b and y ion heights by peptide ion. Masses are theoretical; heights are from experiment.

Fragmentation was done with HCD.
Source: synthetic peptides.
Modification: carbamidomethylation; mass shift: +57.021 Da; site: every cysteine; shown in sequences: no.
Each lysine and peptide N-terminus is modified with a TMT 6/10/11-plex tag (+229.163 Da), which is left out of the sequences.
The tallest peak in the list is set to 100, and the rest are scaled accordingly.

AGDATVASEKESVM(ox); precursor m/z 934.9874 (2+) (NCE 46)
[
166.053 / 3 y1
301.207 / 22 b1
358.229 / 10 b2
473.256 / 100 b3
544.293 / 26 b4
645.341 / 37 b5
694.893 / 7 b10^2
744.409 / 21 b6
759.414 / 5 b11^2
802.930 / 2 b12^2
815.446 / 15 b7
838.454 / 5 y5
902.478 / 7 b8
1031.521 / 6 b9
]

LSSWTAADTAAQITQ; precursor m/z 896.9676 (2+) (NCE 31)
[
147.076 / 57 y1
248.124 / 100 y2
343.254 / 12 b1
361.208 / 15 y3
430.286 / 7 b2
489.267 / 5 y4
517.318 / 8 b3
560.304 / 5 y5
703.398 / 27 b4
804.445 / 32 b5
875.482 / 58 b6
946.520 / 39 b7
1061.547 / 38 b8
1162.594 / 24 b9
1233.631 / 35 b10
1304.668 / 43 b11
1432.727 / 39 b12
1545.811 / 11 b13
]

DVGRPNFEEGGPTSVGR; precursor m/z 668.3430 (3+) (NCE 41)
[
175.119 / 100 y1
232.140 / 12 y2
329.198 / 10 b4^2
331.209 / 9 y3
345.197 / 39 b1
418.241 / 11 y4
434.746 / 5 b6^2
444.266 / 17 b2
501.287 / 11 b3
519.289 / 11 y5
572.801 / 14 b8^2
616.341 / 11 y6
637.322 / 13 b9^2
665.833 / 15 b10^2
673.363 / 13 y7
694.344 / 74 b11^2
730.384 / 43 y8
742.870 / 10 b12^2
793.394 / 13 b13^2
829.916 / 35 y16^2
859.427 / 27 y9
914.955 / 6 b16^2
988.469 / 18 y10
1135.538 / 11 y11
1346.634 / 20 y13
]